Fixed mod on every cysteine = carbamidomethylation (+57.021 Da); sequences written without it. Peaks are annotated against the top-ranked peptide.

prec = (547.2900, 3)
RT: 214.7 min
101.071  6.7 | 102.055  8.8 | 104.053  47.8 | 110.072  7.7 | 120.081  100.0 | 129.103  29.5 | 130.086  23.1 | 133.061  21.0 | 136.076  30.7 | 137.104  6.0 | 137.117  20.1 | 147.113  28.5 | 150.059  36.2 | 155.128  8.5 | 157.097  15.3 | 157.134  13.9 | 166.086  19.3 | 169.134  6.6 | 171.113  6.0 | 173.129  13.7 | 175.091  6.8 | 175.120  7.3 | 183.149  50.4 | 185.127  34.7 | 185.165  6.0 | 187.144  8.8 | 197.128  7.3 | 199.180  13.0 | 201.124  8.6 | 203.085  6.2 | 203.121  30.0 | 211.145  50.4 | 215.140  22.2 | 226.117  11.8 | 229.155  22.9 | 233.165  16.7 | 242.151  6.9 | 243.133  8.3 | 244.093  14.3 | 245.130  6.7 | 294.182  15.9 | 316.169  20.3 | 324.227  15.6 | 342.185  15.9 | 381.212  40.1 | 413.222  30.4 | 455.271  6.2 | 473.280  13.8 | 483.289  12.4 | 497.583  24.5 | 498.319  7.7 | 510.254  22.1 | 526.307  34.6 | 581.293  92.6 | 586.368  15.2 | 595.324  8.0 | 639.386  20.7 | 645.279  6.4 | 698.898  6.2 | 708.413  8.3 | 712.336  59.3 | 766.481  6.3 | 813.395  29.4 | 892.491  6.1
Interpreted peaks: 102.055 (E immonium), 104.053 (M immonium), 120.081 (F immonium), 129.103 (y_1-H2O), 130.086 (y_1-NH3), 147.113 (y_1), 157.134 (int(AL-CO)), 173.129 (int(LS-CO)), 175.091 (int(MA-CO)), 183.149 (a_2), 185.127 (int(AL)), 201.124 (int(LS)), 203.085 (int(MA)), 211.145 (b_2), 245.130 (int(LM)), 294.182 (y_2), 316.169 (int(LMA)), 324.227 (b_3), 342.185 (int(PLM)), 381.212 (y_3), 413.222 (int(PLMA)), 455.271 (b_4), 510.254 (y_4), 526.307 (b_5), 581.293 (y_5), 639.386 (b_6), 708.413 (b_7-H2O), 712.336 (y_6), 813.395 (y_7)
Peptide: LPLMALSTTMAESFK, probability 99%
Modified residues: none | Backbone bonds with an ion: 12 of 14 | Precursor neutral mass: 1638.848 Da | Stretches of unproven order: L1-P2, S7-T8

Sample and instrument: The sample is from Homo sapiens. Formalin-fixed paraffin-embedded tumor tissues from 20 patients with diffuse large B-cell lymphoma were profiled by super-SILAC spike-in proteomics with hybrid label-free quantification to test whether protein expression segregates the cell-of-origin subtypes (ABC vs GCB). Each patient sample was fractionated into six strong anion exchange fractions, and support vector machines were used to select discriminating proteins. Conditions of this sample: material: formalin-fixed paraffin-embedded tumor tissue; clinical group: diffuse large B-cell lymphoma; mixed: patient tumor and super-SILAC cell line standard; extract: tryptic peptides, strong anion exchange fractionation. The sample was digested using trypsin. Fragmentation used: HCD.